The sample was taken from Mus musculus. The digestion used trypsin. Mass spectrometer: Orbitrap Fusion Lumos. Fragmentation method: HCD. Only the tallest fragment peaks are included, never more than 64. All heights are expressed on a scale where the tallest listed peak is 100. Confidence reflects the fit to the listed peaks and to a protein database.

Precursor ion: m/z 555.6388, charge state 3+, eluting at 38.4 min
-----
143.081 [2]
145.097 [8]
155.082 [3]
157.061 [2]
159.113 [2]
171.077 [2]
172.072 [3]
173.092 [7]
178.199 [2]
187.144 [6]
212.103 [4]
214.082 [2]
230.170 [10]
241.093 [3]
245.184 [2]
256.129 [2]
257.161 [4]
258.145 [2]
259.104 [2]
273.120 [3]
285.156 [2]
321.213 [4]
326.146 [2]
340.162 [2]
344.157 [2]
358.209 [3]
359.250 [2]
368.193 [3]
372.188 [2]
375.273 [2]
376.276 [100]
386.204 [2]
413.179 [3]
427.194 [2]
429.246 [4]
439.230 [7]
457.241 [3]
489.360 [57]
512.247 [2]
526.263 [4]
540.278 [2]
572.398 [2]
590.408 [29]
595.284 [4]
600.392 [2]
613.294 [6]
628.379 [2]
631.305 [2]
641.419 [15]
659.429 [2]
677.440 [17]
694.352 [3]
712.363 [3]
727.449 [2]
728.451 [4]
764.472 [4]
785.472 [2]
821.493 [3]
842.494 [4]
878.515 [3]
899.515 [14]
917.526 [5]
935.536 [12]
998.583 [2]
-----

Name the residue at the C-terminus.
Lysine, written K.

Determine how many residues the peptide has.
The peptide has 17 residues.

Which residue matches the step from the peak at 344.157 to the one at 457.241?
Gap 113.084: leucine or isoleucine (L/I), residue mass 113.084.

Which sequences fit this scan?
- ATGGGLSSVGGGSSTIK(+229.16) - near certain, 99%

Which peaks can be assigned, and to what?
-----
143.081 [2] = unassigned
145.097 [8] = a2
155.082 [3] = b2-H2O
157.061 [2] = unassigned
159.113 [2] = unassigned
171.077 [2] = unassigned
172.072 [3] = internal GGG
173.092 [7] = b2
178.199 [2] = unassigned
187.144 [6] = unassigned
212.103 [4] = b3-H2O
214.082 [2] = unassigned
230.170 [10] = tag ion
241.093 [3] = unassigned
245.184 [2] = y2^2
256.129 [2] = unassigned
257.161 [4] = unassigned
258.145 [2] = internal GLS
259.104 [2] = internal GGGS
273.120 [3] = internal TGGG
285.156 [2] = internal GGGL
321.213 [4] = unassigned
326.146 [2] = b5-H2O
340.162 [2] = unassigned
344.157 [2] = b5
358.209 [3] = unassigned
359.250 [2] = y1-NH3
368.193 [3] = unassigned
372.188 [2] = unassigned
375.273 [2] = unassigned
376.276 [100] = y1
386.204 [2] = unassigned
413.179 [3] = unassigned
427.194 [2] = unassigned
429.246 [4] = a6
439.230 [7] = b6-H2O
457.241 [3] = b6
489.360 [57] = y2
512.247 [2] = unassigned
526.263 [4] = b7-H2O
540.278 [2] = unassigned
572.398 [2] = y3-H2O
590.408 [29] = y3
595.284 [4] = unassigned
600.392 [2] = unassigned
613.294 [6] = b8-H2O
628.379 [2] = unassigned
631.305 [2] = b8
641.419 [15] = unassigned
659.429 [2] = y4-H2O
677.440 [17] = y4
694.352 [3] = unassigned
712.363 [3] = b9-H2O
727.449 [2] = unassigned
728.451 [4] = unassigned
764.472 [4] = y5
785.472 [2] = unassigned
821.493 [3] = y6
842.494 [4] = unassigned
878.515 [3] = y7
899.515 [14] = unassigned
917.526 [5] = y8-H2O
935.536 [12] = y8
998.583 [2] = unassigned
-----

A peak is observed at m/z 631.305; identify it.
m/z 631.305: b8, the first 8 residues (ATGGGLSS), charge 1+.

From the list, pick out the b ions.
b2, b5, b6 and b8.